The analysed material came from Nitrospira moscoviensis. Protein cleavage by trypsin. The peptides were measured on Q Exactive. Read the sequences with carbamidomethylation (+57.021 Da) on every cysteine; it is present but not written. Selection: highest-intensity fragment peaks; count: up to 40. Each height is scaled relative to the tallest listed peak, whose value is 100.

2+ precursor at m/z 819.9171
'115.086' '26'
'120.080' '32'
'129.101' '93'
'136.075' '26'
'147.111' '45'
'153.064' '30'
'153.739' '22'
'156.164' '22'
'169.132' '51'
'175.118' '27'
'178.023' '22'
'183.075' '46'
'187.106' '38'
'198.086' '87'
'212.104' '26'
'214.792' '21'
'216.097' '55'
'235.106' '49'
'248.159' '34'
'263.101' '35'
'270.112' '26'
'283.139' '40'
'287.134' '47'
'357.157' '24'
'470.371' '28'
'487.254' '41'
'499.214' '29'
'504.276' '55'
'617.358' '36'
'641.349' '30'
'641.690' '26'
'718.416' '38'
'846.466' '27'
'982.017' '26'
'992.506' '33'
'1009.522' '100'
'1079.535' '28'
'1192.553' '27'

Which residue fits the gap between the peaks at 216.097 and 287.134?
The match is alanine (A): gap 71.037, residue mass 71.037.

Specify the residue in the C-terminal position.
Lysine (K).

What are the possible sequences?
GSAAETLYQTIQQTK
Estimated probability: 99%
Not ruled out: none in contention

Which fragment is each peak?
1009.522 is y8 | 129.101 is y1-H2O | 198.086 is b3-H2O | 504.276 is y4 | 216.097 is b3 | 287.134 is b4 | 147.111 is y1 | 487.254 is y4-NH3 | 718.416 is y6 | 617.358 is y5 | 248.159 is y2 | 992.506 is y8-NH3 | 499.214 is b6-H2O | 846.466 is y7 | 136.075 is imm Y

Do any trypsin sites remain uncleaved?
No missed sites.

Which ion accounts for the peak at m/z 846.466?
Peak m/z 846.466 -> y7: the last 7 residues (QTIQQTK), charge 1+.

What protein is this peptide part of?
Type 2 DNA topoisomerase 6 subunit B (top6B, A0A0K2GCK6), residues 337 to 351.